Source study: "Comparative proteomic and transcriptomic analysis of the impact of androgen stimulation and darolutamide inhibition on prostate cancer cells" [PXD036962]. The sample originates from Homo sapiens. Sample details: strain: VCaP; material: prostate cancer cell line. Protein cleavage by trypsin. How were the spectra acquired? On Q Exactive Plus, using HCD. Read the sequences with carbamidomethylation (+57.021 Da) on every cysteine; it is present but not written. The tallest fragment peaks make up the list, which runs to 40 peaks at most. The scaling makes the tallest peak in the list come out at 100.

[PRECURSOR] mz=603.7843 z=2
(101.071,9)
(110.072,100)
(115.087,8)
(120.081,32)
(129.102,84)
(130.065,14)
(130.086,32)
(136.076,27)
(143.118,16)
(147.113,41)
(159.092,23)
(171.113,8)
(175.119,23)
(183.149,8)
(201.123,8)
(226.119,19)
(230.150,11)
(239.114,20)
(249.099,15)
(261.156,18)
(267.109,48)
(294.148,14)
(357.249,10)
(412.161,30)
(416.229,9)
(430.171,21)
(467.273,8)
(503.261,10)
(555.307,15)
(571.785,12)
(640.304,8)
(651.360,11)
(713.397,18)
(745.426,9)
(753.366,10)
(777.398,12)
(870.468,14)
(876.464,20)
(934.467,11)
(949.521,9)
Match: HEYPLSWM(+15.99)K
Confidence: secure
Error: +0.1 ppm
Matched intensity: 69%
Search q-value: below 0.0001
Neutral mass: 1205.554 Da
Order not shown by the fragments: H1-E2, P4-L5, S6-W7
Fragment ions: 147.113: y1; 294.148: y2; 777.398: y6; 267.109: b2; 430.171: b3; 640.304: b5; 129.102: y1-H2O; 130.086: y1-NH3; 230.150: y2-CH4SO; 416.229: y3-CH4SO; 503.261: y4-CH4SO; 713.397: y6-CH4SO; 876.464: y7-CH4SO; 249.099: b2-H2O; 412.161: b3-H2O; 239.114: a2; 571.785: prec-CH4SO++; 201.123: int(LS); 110.072: imm. H; 136.076: imm. Y; 159.092: imm. W